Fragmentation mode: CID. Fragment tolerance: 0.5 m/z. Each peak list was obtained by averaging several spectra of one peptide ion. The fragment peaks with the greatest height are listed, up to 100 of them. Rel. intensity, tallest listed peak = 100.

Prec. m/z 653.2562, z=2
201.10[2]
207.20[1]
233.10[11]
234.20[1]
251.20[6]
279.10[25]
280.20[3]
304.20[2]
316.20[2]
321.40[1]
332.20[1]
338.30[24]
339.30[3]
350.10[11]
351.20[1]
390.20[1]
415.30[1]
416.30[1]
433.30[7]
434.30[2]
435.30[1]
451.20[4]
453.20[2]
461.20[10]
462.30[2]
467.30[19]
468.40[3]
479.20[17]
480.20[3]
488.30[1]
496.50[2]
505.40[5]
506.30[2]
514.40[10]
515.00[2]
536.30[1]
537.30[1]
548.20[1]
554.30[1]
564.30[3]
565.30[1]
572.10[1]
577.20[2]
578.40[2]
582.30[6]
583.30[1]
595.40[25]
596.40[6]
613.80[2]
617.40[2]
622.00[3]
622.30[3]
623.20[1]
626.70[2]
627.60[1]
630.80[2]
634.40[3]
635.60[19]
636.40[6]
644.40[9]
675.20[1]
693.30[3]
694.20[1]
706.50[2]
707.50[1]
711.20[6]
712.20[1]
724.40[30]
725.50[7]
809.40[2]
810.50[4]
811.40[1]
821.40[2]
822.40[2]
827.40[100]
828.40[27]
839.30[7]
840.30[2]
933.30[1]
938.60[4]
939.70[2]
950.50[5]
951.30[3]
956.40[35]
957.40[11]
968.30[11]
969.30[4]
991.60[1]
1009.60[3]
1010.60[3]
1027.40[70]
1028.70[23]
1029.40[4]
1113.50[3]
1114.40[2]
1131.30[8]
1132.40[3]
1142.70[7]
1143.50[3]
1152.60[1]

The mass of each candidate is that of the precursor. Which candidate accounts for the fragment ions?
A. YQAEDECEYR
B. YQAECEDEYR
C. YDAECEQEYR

C
Compare the matched b and y ions: 8 for A, 11 for B and 18 for C.

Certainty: 0.99
Assigned peaks:
251.20 a2
279.10 b2
338.30 y2
350.10 b3
351.20 b3 13C
451.20 a4
461.20 b4-H2O
462.30 b4-H2O 13C
467.30 y3
468.40 y3 13C
479.20 b4
480.20 b4 13C
514.40 y8 2+
564.30 b5-H2O
565.30 b5-H2O 13C
577.20 y4-H2O
582.30 b5
583.30 b5 13C
595.40 y4
596.40 y4 13C
644.40 precursor-H2O 2+
693.30 b6-H2O
694.20 b6-H2O 13C
711.20 b6
712.20 b6 13C
724.40 y5
725.50 y5 13C
809.40 y6-H2O
821.40 b7-H2O
827.40 y6
828.40 y6 13C
839.30 b7
840.30 b7 13C
956.40 y7
957.40 y7 13C
968.30 b8
969.30 b8 13C
1027.40 y8
1113.50 b9-H2O
1131.30 b9
1132.40 b9 13C